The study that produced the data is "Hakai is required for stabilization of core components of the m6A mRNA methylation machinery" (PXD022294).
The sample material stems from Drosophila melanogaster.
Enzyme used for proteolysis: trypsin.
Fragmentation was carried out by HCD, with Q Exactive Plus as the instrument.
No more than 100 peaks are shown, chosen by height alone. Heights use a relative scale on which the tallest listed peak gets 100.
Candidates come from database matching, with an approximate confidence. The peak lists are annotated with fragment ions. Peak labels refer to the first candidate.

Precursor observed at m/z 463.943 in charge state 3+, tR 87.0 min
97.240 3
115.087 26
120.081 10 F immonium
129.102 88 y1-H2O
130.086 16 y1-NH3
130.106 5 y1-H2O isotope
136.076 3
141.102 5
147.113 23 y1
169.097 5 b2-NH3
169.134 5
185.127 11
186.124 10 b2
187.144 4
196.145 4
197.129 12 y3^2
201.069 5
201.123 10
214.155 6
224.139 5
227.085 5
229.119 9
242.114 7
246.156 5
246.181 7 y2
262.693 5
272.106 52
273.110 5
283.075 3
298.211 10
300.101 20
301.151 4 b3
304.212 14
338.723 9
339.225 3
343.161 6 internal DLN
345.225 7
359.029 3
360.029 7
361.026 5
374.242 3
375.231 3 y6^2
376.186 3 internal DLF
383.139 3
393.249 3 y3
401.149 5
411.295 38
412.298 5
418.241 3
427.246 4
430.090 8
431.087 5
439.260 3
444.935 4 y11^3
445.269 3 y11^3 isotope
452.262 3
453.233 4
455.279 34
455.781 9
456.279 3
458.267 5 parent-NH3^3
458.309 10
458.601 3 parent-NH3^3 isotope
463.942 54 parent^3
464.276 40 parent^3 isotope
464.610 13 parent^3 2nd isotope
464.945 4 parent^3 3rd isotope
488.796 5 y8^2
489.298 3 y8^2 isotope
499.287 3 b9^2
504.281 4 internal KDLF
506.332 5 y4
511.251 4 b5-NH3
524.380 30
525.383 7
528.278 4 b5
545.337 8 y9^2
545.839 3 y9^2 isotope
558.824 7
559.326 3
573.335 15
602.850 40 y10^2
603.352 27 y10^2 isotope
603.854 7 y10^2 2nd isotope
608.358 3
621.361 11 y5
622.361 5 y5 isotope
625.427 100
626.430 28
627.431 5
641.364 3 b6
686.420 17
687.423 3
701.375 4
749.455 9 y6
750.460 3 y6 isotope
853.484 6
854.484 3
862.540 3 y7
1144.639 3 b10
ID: GKDLNIKDLFVK (very strong, 99%)
PTMs: none | Formula: C64H108N16O18 | Calculated mass: 1388.8028 Da | Species: Drosophila melanogaster | Residues whose order the peaks leave open: none